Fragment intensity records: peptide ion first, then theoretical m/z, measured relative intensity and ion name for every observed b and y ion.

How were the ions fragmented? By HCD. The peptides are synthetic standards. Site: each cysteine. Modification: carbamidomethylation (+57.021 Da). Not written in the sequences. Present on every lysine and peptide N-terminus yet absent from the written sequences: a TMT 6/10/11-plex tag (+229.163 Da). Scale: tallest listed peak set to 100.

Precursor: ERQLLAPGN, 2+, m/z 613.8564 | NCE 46
133.061;41.3 <y(1)>
190.082;43.5 <y(2)>
287.135;100.0 <y(3)>
358.172;8.7 <y(4)>
359.213;28.3 <b(1)>
378.732;65.2 <b(4)²⁺>
435.274;52.2 <b(5)²⁺>
470.793;15.2 <b(6)²⁺>
515.314;89.1 <b(2)>
584.340;8.7 <y(6)>
643.372;39.1 <b(3)>
756.457;91.3 <b(4)>
869.541;80.4 <b(5)>
940.578;23.9 <b(6)>

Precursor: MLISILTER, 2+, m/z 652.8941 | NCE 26
175.119;100.0 <y(1)>
361.211;58.0 <b(1)>
405.209;9.0 <y(3)>
474.295;50.0 <b(2)>
518.293;7.0 <y(4)>
587.379;36.0 <b(3)>
631.377;31.0 <y(5)>
674.411;19.0 <b(4)>
718.409;36.0 <y(6)>
787.495;33.0 <b(5)>
831.493;42.0 <y(7)>
900.579;44.0 <b(6)>
944.578;57.0 <y(8)>
1001.627;16.0 <b(7)>
1130.669;53.0 <b(8)>

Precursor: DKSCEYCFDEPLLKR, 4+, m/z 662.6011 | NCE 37
175.119;25.0 <y(1)>
266.692;2.0 <y(2)²⁺>
323.234;2.0 <y(3)²⁺>
345.197;12.0 <b(1)>
351.731;4.0 <b(2)²⁺>
379.776;1.0 <y(4)²⁺>
395.247;4.0 <b(3)²⁺>
428.303;100.0 <y(5)²⁺>
475.263;8.0 <b(4)²⁺>
492.824;97.0 <y(6)²⁺>
532.377;1.0 <y(2)>
539.784;27.0 <b(5)²⁺>
550.337;3.0 <y(7)²⁺>
621.315;21.0 <b(6)²⁺>
623.871;4.0 <y(8)²⁺>
645.461;1.0 <y(3)>
701.331;23.0 <b(7)²⁺>
703.887;7.0 <y(9)²⁺>
758.545;1.0 <y(4)>
768.402;9.0 <y(14)³⁺>
774.865;6.0 <b(8)²⁺>
785.418;9.0 <y(10)²⁺>
825.095;12.0 <b(14)³⁺>
832.378;89.0 <b(9)²⁺>
849.940;3.0 <y(11)²⁺>
855.598;7.0 <y(5)>
896.900;24.0 <b(10)²⁺>
929.955;2.0 <y(12)²⁺>
945.426;2.0 <b(11)²⁺>
973.471;3.0 <y(13)²⁺>
984.640;3.0 <y(6)>
1001.968;2.0 <b(12)²⁺>
1058.510;1.0 <b(13)²⁺>
1078.560;3.0 <b(5)>
1099.667;2.0 <y(7)>
1241.624;2.0 <b(6)>
1246.736;1.0 <y(8)>

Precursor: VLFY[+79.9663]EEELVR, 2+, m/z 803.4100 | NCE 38
175.119;88.0 <y(1)>
274.187;19.0 <y(2)>
329.239;100.0 <b(1)>
387.271;38.0 <y(3)>
442.323;47.0 <b(2)>
516.314;30.0 <y(4)>
589.391;33.0 <b(3)>
639.294;1.0 <y(9)²⁺>
645.357;19.0 <y(5)>
774.399;8.0 <y(6)>
832.421;17.0 <b(4)>
961.463;19.0 <b(5)>
1017.429;9.0 <y(7)>
1090.506;17.0 <b(6)>
1164.497;20.0 <y(8)>
1219.549;28.0 <b(7)>
1277.581;36.0 <y(9)>
1332.633;12.0 <b(8)>
1431.701;10.0 <b(9)>

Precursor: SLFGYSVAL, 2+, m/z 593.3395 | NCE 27
132.102;20.3 <y(1)>
203.139;86.1 <y(2)>
302.207;6.3 <y(3)>
430.286;5.1 <b(2)>
577.355;16.5 <b(3)>
634.376;24.0 <b(4)>
797.440;35.4 <b(5)>
884.472;100.0 <b(6)>
983.540;72.2 <b(7)>
1054.577;16.5 <b(8)>

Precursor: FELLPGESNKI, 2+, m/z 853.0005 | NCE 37
377.239;25.0 <b(1)>
487.279;4.0 <y(7)²⁺>
489.360;11.0 <y(2)>
506.281;85.0 <b(2)>
603.403;7.0 <y(3)>
619.365;100.0 <b(3)>
690.435;17.0 <y(4)>
732.449;75.0 <b(4)>
787.453;4.0 <b(10)²⁺>
876.499;8.0 <y(6)>
973.552;94.0 <y(7)>
1015.566;4.0 <b(7)>
1086.636;13.0 <y(8)>
1199.720;6.0 <y(9)>
1328.762;3.0 <y(10)>

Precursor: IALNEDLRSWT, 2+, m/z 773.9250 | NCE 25
306.145;2.0 <y(2)>
343.254;23.0 <b(1)>
414.291;11.0 <b(2)>
527.375;7.0 <b(3)>
549.278;2.0 <y(4)>
577.840;17.0 <b(8)²⁺>
621.356;8.0 <b(9)²⁺>
641.418;2.0 <b(4)>
662.362;100.0 <y(5)>
714.396;25.0 <b(10)²⁺>
770.461;4.0 <b(5)>
777.389;4.0 <y(6)>
885.488;59.0 <b(6)>
998.572;1.0 <b(7)>
1020.474;3.0 <y(8)>
1133.559;3.0 <y(9)>
1204.596;8.0 <y(10)>

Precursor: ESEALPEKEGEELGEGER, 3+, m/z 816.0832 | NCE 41
175.119;65.0 <y(1)>
359.213;36.0 <b(1)>
361.183;46.0 <y(3)>
446.245;17.0 <b(2)>
490.226;6.0 <y(4)>
575.287;77.0 <b(3)>
646.325;100.0 <b(4)>
660.331;32.0 <y(6)>
736.406;7.0 <b(9)²⁺>
759.409;60.0 <b(5)>
764.917;5.0 <b(10)²⁺>
789.374;12.0 <y(7)>
829.438;19.0 <b(11)²⁺>
844.420;31.0 <y(13)²⁺>
893.959;20.0 <b(12)²⁺>
900.962;6.0 <y(14)²⁺>
936.481;6.0 <y(15)²⁺>
975.438;29.0 <y(9)>
985.504;8.0 <b(7)>
1044.518;5.0 <y(17)²⁺>
1104.480;8.0 <y(10)>
1136.565;8.0 <b(17)²⁺>

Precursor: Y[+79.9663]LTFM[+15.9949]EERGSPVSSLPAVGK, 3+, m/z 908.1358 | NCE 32
350.731;16.0 <y(5)²⁺>
376.276;12.0 <y(1)>
407.273;1.0 <y(6)²⁺>
433.297;35.0 <y(2)>
473.200;14.0 <b(1)>
532.366;15.0 <y(3)>
586.284;8.0 <b(2)>
603.403;9.0 <y(4)>
687.332;4.0 <b(3)>
698.315;6.0 <b(8)²⁺>
700.456;100.0 <y(5)>
726.825;2.0 <b(9)²⁺>
742.443;15.0 <y(13)²⁺>
770.341;4.0 <b(10)²⁺>
806.965;28.0 <y(14)²⁺>
813.540;7.0 <y(6)>
868.402;9.0 <b(12)²⁺>
871.486;7.0 <y(15)²⁺>
900.572;8.0 <y(7)>
911.918;2.0 <b(13)²⁺>
945.004;2.0 <y(16)²⁺>
955.434;4.0 <b(14)²⁺>
981.435;3.0 <b(5)>
987.604;11.0 <y(8)>
1011.976;15.0 <b(15)²⁺>
1018.538;3.0 <y(17)²⁺>
1069.062;3.0 <y(18)²⁺>
1110.478;5.0 <b(6)>
1125.604;3.0 <y(19)²⁺>
1145.555;2.0 <b(18)²⁺>
1183.725;8.0 <y(10)>
1327.778;2.0 <y(12)>

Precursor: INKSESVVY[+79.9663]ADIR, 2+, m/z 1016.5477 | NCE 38
175.119;19.0 <y(1)>
288.203;100.0 <y(2)>
343.254;6.0 <b(1)>
403.230;2.0 <y(3)>
457.297;4.0 <b(2)>
474.267;1.0 <y(4)>
559.335;4.0 <b(6)²⁺>
608.869;5.0 <b(7)²⁺>
658.403;7.0 <b(8)²⁺>
717.297;2.0 <y(5)>
779.918;2.0 <b(9)²⁺>
814.555;3.0 <b(3)>
816.365;2.0 <y(6)>
845.424;1.0 <y(12)²⁺>
872.950;6.0 <b(11)²⁺>
901.587;2.0 <b(4)>
915.434;1.0 <y(7)>
929.492;1.0 <b(12)²⁺>
1002.466;3.0 <y(8)>
1030.630;3.0 <b(5)>
1117.662;2.0 <b(6)>
1216.730;2.0 <b(7)>
1218.540;2.0 <y(10)>
1315.799;2.0 <b(8)>
1744.892;1.0 <b(11)>